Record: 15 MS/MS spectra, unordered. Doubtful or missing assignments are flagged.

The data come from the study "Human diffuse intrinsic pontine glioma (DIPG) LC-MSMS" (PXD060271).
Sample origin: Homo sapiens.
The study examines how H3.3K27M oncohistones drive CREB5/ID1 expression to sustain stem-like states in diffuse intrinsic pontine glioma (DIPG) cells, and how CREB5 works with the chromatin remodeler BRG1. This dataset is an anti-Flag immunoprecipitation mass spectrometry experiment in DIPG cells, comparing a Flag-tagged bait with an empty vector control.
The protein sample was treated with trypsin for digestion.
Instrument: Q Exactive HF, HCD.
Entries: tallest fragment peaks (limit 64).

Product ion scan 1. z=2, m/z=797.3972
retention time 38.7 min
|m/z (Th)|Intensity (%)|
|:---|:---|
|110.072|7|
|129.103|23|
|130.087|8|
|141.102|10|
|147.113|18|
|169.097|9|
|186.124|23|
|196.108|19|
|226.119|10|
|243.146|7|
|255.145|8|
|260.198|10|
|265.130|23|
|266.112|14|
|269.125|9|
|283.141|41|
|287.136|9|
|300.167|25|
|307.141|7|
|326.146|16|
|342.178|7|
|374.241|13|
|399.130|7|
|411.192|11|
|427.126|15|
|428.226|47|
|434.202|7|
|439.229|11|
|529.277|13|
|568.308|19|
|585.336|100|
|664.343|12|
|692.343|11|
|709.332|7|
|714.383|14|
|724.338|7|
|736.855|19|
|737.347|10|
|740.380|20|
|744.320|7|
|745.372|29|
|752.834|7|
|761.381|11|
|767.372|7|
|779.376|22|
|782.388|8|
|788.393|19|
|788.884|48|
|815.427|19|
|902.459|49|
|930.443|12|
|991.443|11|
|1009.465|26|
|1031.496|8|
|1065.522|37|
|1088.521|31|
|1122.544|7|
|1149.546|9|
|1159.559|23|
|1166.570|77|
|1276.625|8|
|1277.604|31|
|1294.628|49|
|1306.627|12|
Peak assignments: y(1)-H2O at 129.103, y(1)-NH3 at 130.087, y(1) at 147.113, y(2) at 260.198, b(2)-NH3 at 283.141, b(2) at 300.167, internal PNN at 326.146, internal NNL at 342.178, y(3) at 374.241, b(3) at 428.226, internal PNNL at 439.229, b(4) at 529.277, y(5)-NH3 at 568.308, y(5) at 585.336, a(5) at 664.343, b(5) at 692.343, y(6) at 714.383, b(12) 2+ at 724.338, b(6) at 779.376, precursor-H2O 2+ at 788.393, precursor-NH3 2+ at 788.884, y(7) at 815.427, y(8) at 902.459, b(8)-H2O at 991.443, b(8) at 1009.465, y(9) at 1065.522, y(10)-NH3 at 1149.546, y(10) at 1166.570, y(11)-H2O at 1276.625, y(11)-NH3 at 1277.604, y(11) at 1294.628
Peptide call: [+57.0215]-NKQTYSTEPNNLK - 40% or NK[+57.0215]QTYSTEPNNLK - 35%

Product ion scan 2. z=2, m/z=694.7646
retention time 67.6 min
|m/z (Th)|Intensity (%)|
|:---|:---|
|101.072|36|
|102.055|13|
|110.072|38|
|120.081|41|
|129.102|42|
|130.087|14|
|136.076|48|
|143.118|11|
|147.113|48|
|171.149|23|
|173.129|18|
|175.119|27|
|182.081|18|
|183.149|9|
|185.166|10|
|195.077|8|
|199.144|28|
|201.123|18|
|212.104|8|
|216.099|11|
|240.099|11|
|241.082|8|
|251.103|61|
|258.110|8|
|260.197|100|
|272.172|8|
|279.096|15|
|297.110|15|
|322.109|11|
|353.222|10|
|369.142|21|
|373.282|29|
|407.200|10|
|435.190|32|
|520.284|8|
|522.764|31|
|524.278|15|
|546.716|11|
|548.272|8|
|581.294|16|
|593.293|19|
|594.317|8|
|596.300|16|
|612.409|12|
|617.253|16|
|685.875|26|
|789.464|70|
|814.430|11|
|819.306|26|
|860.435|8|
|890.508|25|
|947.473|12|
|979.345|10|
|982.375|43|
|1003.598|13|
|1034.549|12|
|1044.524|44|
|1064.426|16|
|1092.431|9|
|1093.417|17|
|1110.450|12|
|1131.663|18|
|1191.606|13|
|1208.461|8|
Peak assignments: immonium Q at 101.072, immonium Y at 136.076, y(1) at 182.081, a(2) at 251.103, b(2) at 279.096, y(2) at 297.110, y(7) at 819.306, b(8) at 979.345, y(8) at 982.375, a(9) at 1064.426, b(9) at 1092.431, y(9)-NH3 at 1093.417, y(9) at 1110.450
Peptide call: DYQYSDQGIDY with a sodium ion in place of a proton (+21.982 Da); the site is not settled - 90%

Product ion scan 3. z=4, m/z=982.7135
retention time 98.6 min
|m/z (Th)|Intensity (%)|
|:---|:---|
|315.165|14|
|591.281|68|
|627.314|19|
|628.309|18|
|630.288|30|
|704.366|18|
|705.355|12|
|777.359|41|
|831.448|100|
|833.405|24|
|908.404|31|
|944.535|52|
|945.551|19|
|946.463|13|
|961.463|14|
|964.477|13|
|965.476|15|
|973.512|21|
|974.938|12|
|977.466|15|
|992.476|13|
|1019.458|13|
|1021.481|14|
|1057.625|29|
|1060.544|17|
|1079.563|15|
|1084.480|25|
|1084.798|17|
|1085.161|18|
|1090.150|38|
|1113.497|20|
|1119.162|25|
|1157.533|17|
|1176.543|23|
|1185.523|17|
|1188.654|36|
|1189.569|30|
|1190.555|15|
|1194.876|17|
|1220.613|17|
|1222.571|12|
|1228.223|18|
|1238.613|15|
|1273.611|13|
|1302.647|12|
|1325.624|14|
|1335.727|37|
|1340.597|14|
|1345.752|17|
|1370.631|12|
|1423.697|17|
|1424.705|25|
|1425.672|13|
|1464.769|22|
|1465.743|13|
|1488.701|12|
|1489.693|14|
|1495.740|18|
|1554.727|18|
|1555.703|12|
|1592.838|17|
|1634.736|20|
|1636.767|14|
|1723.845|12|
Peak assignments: internal GGLS at 315.165, y(5) at 591.281, y(6) at 704.366, y(7) at 833.405, b(10) at 973.512, y(17) 2+ at 974.938, y(26) 3+ at 1019.458, b(11) at 1060.544, y(28) 3+ at 1090.150, y(29) 3+ at 1119.162, y(20)-NH3 2+ at 1176.543, b(12) at 1189.569, y(32) 3+ at 1194.876, y(11) at 1302.647, b(26)-H2O 2+ at 1425.672, y(28) 2+ at 1634.736
Peptide call: VFVGGLSPDTSEEQIKEYFGAFGEIENIELPMDTK and a calcium ion in place of two protons (+37.947 Da), position not fixed by the fragments - 40%

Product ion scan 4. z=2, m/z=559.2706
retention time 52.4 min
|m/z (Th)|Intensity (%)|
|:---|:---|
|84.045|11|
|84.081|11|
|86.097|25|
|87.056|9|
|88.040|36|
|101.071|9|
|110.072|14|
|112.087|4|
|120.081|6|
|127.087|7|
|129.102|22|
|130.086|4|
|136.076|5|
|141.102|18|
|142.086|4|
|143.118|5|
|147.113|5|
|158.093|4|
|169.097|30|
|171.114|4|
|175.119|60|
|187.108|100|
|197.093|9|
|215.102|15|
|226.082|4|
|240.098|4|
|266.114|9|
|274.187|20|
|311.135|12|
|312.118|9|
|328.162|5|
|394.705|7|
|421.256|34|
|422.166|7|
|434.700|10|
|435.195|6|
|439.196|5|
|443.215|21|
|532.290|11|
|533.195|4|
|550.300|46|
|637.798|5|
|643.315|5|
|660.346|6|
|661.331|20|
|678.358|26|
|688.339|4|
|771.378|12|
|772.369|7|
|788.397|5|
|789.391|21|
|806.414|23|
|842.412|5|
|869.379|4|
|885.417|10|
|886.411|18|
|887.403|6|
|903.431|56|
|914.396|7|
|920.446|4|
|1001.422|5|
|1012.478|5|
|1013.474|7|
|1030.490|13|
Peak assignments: immonium E-H2O at 84.045, a(1) at 88.040, immonium Q at 101.071, immonium R-NH3 at 112.087, immonium F at 120.081, y(1)-NH3 at 158.093, y(1) at 175.119, a(2) at 187.108, b(2)-H2O at 197.093, b(2) at 215.102, internal N[-17.0265]Q at 226.082, y(2) at 274.187, b(3) at 312.118, y(6)-H2O 2+ at 394.705, y(3) at 421.256, b(4)-H2O at 422.166, y(7)-H2O 2+ at 443.215, y(4)-H2O at 532.290, y(4) at 550.300, y(5)-H2O at 660.346, y(5)-NH3 at 661.331, y(5) at 678.358, y(6)-H2O at 788.397, y(6)-NH3 at 789.391, y(6) at 806.414, y(7)-H2O at 885.417, y(7)-NH3 at 886.411, y(7) at 903.431
Peptide call: DVN[-17.0265]QQEFVR - 55% or DVNQ[-17.0265]QEFVR - 15%

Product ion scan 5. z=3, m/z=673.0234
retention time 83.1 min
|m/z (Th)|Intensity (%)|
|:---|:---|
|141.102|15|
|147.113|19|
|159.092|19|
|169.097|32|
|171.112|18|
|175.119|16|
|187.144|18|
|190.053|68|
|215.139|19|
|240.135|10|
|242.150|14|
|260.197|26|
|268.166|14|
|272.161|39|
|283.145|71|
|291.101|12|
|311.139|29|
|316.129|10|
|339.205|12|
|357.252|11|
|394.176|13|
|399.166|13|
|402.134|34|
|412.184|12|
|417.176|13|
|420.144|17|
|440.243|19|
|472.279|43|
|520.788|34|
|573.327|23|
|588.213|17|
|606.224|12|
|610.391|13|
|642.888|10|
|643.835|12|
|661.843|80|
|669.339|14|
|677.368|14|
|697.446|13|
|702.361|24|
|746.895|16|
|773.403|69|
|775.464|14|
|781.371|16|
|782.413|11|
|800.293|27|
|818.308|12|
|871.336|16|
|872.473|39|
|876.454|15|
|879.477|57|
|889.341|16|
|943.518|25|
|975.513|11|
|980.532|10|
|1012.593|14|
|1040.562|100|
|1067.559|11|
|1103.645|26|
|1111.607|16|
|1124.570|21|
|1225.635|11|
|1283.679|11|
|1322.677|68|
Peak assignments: y(1) at 147.113, internal GLP at 268.166, internal TLG at 272.161, a(2) at 283.145, b(2) at 311.139, b(3)-H2O at 394.176, b(3) at 412.184, y(7) 2+ at 440.243, y(12) 2+ at 661.843, y(5) at 669.339, b(6)-H2O at 677.368, y(14) 2+ at 746.895, y(7) at 879.477, y(8) at 980.532, y(9) at 1067.559, y(10) at 1124.570, y(11) at 1225.635, y(12) at 1322.677
Peptide call: YFTLGLPTGSTPLGC[+57.0215]YK[+14.0157]K - 85%

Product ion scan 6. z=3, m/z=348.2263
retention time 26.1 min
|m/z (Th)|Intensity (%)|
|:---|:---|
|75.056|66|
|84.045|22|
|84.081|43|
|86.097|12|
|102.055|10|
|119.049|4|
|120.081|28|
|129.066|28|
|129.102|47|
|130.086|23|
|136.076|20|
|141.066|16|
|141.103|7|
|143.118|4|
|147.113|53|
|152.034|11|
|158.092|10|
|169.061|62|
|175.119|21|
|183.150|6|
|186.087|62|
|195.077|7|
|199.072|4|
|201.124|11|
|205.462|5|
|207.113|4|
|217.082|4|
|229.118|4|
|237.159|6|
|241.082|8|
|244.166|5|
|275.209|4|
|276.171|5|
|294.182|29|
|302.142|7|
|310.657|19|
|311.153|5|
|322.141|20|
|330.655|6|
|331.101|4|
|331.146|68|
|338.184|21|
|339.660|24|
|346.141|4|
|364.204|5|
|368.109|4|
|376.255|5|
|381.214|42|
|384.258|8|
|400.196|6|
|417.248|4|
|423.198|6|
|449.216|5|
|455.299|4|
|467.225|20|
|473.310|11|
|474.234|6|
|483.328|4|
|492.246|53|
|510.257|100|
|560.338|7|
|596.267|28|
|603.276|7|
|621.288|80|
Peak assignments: -
Peptide call: no confident match

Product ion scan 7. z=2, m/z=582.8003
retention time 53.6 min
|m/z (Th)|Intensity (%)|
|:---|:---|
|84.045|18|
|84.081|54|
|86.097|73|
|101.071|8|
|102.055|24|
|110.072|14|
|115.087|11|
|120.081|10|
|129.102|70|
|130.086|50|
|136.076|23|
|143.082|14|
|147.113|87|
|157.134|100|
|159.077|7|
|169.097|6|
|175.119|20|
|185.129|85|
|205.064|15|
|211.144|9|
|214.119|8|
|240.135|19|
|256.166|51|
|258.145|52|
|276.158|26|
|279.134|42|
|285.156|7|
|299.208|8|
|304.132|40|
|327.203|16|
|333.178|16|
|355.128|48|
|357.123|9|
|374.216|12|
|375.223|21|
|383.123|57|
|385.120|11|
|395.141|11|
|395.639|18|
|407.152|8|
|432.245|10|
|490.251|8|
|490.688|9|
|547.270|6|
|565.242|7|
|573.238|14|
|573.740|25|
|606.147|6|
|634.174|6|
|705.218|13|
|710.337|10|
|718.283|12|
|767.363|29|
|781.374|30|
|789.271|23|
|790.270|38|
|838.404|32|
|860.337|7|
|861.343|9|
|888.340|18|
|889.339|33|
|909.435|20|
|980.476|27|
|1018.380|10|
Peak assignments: immonium E-H2O at 84.045, immonium K-NH3 at 84.081, immonium L/I at 86.097, immonium E at 102.055, internal AA-CO at 115.087, y(1)-H2O at 129.102, y(1)-NH3 at 130.086, immonium Y at 136.076, internal AA at 143.082, y(1) at 147.113, a(2) at 157.134, b(2) at 185.129, internal AAA at 214.119, b(3) at 256.166, y(2)-H2O at 258.145, y(2) at 276.158, a(4) at 299.208, b(4) at 327.203, y(3) at 375.223, y(4) at 547.270, y(5) at 710.337, y(6) at 767.363, y(7) at 838.404, y(8) at 909.435, y(9) at 980.476
Peptide call: ALAAAGYD[+57.0215]VEK - 60% or ALAAAGYDVE[+57.0215]K - 10%

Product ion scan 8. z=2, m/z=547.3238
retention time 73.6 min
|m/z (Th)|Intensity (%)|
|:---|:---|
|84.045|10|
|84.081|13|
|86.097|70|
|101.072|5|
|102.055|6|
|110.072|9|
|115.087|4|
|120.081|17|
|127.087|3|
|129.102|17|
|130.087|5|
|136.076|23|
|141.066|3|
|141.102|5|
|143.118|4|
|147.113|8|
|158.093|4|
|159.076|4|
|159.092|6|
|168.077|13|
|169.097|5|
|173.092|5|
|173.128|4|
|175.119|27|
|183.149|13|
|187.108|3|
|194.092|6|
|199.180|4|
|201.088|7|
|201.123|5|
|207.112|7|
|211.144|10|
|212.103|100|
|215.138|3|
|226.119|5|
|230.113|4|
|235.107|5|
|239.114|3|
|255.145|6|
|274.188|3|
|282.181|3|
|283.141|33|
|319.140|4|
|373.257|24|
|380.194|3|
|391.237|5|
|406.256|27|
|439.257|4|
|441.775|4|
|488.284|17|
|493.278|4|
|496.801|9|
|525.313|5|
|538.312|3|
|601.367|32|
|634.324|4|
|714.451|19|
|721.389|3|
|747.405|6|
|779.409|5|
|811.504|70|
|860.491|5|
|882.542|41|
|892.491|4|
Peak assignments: immonium L/I at 86.097, b(2) at 141.066, internal AP-CO at 141.102, y(1)-NH3 at 158.093, internal AP at 169.097, y(1) at 175.119, internal PI-CO at 183.149, b(3)-H2O at 194.092, internal PI at 211.144, b(3) at 212.103, a(4) at 255.145, y(2) at 274.188, internal API at 282.181, b(4) at 283.141, y(3) at 373.257, b(5) at 380.194, y(7) 2+ at 406.256, internal PIID at 439.257, y(8) 2+ at 441.775, y(4) at 488.284, b(6) at 493.278, y(10)-H2O 2+ at 496.801, precursor-H2O 2+ at 538.312, y(5) at 601.367, y(6) at 714.451, b(8) at 721.389, y(7) at 811.504, y(8) at 882.542
Peptide call: T[-18.0106]GAAPIIDVVR - 75%

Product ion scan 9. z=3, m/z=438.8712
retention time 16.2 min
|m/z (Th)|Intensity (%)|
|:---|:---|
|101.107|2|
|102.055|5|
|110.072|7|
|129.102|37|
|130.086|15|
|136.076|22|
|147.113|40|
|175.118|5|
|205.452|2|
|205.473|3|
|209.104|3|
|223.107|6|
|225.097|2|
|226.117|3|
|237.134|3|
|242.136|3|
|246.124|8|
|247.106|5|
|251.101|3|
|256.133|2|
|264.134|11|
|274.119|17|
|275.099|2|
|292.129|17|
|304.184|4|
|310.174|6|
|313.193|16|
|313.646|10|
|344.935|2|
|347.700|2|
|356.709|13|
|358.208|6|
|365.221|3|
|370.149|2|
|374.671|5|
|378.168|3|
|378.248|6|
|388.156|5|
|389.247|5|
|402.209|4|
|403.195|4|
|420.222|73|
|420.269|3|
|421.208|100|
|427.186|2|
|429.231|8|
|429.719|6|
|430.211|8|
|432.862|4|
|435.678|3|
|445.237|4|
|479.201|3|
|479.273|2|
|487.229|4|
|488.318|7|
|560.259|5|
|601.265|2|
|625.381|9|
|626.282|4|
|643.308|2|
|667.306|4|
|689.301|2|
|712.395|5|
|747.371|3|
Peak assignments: a(1) at 101.107, immonium E at 102.055, y(1)-H2O at 129.102, y(1)-NH3 at 130.086, y(1) at 147.113, b(4) 2+ at 256.133, b(5) 2+ at 313.646, y(3) at 358.208, b(6) 2+ at 378.168, precursor-H2O 3+ at 432.862, b(7) 2+ at 435.678, y(4) at 445.237, b(8) 2+ at 479.201, y(5) at 560.259, b(5) at 626.282, y(6) at 689.301
Peptide call: KRN[-17.0265]EDEDSPNK - 65%

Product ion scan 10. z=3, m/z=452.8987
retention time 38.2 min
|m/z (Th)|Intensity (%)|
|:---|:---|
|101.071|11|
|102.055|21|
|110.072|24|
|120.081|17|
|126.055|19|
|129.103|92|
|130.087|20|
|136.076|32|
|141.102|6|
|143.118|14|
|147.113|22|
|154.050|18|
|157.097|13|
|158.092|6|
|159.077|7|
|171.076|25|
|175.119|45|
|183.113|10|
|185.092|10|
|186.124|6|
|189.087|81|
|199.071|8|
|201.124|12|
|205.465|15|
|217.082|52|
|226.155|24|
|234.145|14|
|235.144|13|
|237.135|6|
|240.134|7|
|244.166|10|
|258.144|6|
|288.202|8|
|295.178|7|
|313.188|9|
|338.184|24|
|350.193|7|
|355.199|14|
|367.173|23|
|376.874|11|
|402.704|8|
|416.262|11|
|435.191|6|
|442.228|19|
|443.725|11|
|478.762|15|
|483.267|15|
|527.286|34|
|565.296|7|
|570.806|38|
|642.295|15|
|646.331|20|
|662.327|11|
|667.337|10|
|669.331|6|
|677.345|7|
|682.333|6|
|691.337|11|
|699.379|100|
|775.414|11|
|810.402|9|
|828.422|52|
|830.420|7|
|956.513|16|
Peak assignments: immonium Q at 101.071, immonium E at 102.055, y(1)-NH3 at 158.092, y(1) at 175.119, a(2) at 189.087, b(2)-H2O at 199.071, b(2) at 217.082, y(2) at 288.202, internal SPK-H2O at 295.178, internal SPK at 313.188, y(5) 2+ at 350.193, internal PKE at 355.199, y(3) at 416.262, internal ESPK at 442.228, y(7) 2+ at 478.762, y(8) 2+ at 527.286, y(9) 2+ at 570.806, y(5) at 699.379, y(6) at 828.422, y(7) at 956.513
Peptide call: SESPKEPE[+57.0215]QLR - 75%

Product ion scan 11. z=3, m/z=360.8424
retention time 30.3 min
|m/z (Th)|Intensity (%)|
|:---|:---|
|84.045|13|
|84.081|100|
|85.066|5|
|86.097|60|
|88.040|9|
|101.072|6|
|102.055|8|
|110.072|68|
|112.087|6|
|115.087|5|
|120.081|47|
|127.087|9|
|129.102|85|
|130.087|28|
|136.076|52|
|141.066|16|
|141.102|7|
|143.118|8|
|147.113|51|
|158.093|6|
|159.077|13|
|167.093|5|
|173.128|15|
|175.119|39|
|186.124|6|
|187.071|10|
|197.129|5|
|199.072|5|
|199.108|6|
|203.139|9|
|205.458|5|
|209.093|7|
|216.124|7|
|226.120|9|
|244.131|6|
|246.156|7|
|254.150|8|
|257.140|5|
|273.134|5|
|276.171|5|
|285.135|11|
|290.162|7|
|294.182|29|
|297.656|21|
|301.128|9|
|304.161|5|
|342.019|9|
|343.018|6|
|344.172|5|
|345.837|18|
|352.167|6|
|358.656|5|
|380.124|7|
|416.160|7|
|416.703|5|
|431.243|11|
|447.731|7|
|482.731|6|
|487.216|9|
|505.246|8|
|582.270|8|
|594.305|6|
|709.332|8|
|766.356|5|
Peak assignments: immonium K-NH3 at 84.081, immonium D at 88.040, immonium H at 110.072, immonium F at 120.081, y(1)-H2O at 129.102, y(1)-NH3 at 130.087, immonium Y at 136.076, y(1) at 147.113, a(2) at 159.077, b(2) at 187.071, y(3) 2+ at 216.124, y(2)-H2O at 276.171, y(2) at 294.182, y(4) 2+ at 297.656, internal DYH at 416.160, y(3) at 431.243, y(6) 2+ at 447.731, b(4) at 487.216, y(7) 2+ at 505.246, y(4) at 594.305, y(5) at 709.332
Peptide call: ADK[+57.0215]DYHFK - 40% or ADKD[+57.0215]YHFK - 30%

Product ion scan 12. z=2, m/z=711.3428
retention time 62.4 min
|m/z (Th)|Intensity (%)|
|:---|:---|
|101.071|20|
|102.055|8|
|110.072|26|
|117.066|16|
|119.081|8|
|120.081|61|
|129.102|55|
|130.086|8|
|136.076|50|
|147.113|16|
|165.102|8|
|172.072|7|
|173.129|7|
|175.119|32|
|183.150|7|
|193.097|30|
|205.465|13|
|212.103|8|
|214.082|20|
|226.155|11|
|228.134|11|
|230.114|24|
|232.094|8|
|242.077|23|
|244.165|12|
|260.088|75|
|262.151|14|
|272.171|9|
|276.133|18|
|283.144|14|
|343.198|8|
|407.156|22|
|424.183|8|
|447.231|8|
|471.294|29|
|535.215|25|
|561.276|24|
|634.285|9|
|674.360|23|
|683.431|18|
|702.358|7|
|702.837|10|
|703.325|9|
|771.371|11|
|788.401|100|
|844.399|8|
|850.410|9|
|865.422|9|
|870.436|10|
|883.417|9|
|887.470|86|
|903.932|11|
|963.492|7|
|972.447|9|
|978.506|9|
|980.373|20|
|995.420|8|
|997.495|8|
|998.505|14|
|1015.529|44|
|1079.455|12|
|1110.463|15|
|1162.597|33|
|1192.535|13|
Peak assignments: immonium Q at 101.071, a(1) at 117.066, immonium F at 120.081, y(1) at 175.119, internal QV at 228.134, a(2) at 232.094, b(2)-H2O at 242.077, b(2) at 260.088, y(2) at 262.151, internal FQ at 276.133, b(3) at 407.156, y(4) at 447.231, b(4) at 535.215, y(5) at 561.276, b(5) at 634.285, y(6) at 674.360, y(7)-NH3 at 771.371, y(7) at 788.401, y(8)-NH3 at 870.436, y(8) at 887.470, y(9)-NH3 at 998.505, y(9) at 1015.529, y(10) at 1162.597
Peptide call: [+57.0215]-SDFQVNLNNASR - 65% or SD[+57.0215]FQVNLNNASR - 5%

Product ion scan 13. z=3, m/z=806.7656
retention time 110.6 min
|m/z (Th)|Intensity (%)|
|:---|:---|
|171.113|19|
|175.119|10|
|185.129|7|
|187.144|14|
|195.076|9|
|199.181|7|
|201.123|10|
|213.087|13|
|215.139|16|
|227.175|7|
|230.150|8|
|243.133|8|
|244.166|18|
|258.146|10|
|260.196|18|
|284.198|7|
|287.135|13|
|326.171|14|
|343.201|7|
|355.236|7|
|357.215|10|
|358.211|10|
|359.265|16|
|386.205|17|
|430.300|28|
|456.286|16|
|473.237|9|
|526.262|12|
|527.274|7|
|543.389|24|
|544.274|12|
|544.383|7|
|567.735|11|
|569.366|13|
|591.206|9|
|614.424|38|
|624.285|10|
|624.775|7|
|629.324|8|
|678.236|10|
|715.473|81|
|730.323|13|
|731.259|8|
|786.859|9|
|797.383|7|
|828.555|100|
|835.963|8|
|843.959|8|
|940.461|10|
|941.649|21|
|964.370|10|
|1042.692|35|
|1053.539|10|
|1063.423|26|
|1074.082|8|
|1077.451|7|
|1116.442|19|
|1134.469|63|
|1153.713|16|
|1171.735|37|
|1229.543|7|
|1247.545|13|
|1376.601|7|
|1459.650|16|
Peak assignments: b(2) at 171.113, internal AI at 185.129, internal TL-CO at 187.144, internal LL-CO at 199.181, internal TL at 215.139, internal LL at 227.175, a(3) at 230.150, internal IE at 243.133, b(3) at 258.146, y(2) at 260.196, internal IAV at 284.198, internal GASA at 287.135, internal AIAV at 355.236, internal TAIA at 357.215, a(5) at 358.211, y(3) at 359.265, b(5) at 386.205, y(4) at 430.300, b(6) at 473.237, b(7)-H2O at 526.262, y(5) at 543.389, b(7) at 544.274, y(6) at 614.424, y(7) at 715.473, y(8) at 828.555, y(9) at 941.649, y(10) at 1042.692, b(12) at 1063.423, b(13) at 1134.469, y(11)-H2O at 1153.713, y(11) at 1171.735, b(14)-H2O at 1229.543, b(14) at 1247.545, b(15) at 1376.601, b(16)-H2O at 1459.650
Peptide call: AVSGASAGD[-18.0106]YSDAIETLLTAIAVIK - 35% or AVSGASAGDYSD[-18.0106]AIETLLTAIAVIK - 35% or AVSGASAGDYS[-18.0106]DAIETLLTAIAVIK - 15%

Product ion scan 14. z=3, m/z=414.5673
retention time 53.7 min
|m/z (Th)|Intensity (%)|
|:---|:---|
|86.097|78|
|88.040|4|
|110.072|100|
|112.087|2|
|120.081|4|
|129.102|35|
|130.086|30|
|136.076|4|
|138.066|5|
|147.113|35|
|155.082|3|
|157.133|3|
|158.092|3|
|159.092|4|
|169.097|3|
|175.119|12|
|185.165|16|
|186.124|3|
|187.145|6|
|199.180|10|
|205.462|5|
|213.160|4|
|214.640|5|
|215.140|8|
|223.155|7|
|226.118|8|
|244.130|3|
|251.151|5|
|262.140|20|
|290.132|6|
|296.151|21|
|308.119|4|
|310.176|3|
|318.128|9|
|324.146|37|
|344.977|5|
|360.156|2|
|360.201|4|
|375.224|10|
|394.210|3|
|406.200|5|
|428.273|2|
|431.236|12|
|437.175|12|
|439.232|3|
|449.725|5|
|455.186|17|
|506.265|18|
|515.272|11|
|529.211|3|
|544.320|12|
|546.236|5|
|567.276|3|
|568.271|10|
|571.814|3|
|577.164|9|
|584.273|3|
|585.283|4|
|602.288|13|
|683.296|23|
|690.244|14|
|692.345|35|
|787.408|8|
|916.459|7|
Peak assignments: immonium L/I at 86.097, immonium R-NH3 at 112.087, immonium Y at 136.076, y(1)-NH3 at 158.092, y(1) at 175.119, a(2) at 185.165, b(2) at 213.160, y(5) 2+ at 394.210, y(3) at 439.232, y(6)-H2O 2+ at 449.725, y(7)-H2O 2+ at 506.265, y(7) 2+ at 515.272, y(8) 2+ at 571.814, y(4)-H2O at 584.273, y(4) at 602.288, y(5) at 787.408, y(6) at 916.459
Peptide call: VIIEK[+57.0215]YYTR - 75%

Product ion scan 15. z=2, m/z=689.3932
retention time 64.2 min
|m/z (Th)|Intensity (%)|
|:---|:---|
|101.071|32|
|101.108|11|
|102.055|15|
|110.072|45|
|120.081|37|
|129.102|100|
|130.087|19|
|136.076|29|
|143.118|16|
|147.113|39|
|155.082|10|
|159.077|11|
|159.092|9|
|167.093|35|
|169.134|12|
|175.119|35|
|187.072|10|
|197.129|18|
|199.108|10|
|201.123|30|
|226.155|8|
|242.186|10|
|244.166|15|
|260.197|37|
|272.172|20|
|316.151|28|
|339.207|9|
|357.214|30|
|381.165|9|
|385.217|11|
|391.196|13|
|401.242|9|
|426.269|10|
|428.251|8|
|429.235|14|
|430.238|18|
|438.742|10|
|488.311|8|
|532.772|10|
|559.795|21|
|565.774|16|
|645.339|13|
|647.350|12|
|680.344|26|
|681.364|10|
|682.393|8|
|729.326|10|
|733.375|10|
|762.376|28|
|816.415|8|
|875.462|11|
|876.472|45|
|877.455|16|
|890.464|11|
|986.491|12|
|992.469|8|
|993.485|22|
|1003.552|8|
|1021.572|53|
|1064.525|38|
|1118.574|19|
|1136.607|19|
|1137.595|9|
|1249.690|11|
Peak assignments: a(1) at 101.108, immonium E at 102.055, immonium H at 110.072, y(1)-H2O at 129.102, y(1)-NH3 at 130.087, y(1) at 147.113, b(2) at 242.186, y(2) at 260.197, b(3)-H2O at 339.207, b(3) at 357.214, y(4) at 488.311, b(9) 2+ at 559.795, internal PELH[+57.0215]L at 647.350, y(5) at 682.393, internal PELH[+57.0215]LD at 762.376, b(7) at 890.464, b(8) at 1003.552, y(8) at 1021.572, b(9) at 1118.574, y(9) at 1136.607, y(10) at 1249.690
Peptide call: KLDPELH[+57.0215]LDIK - 70%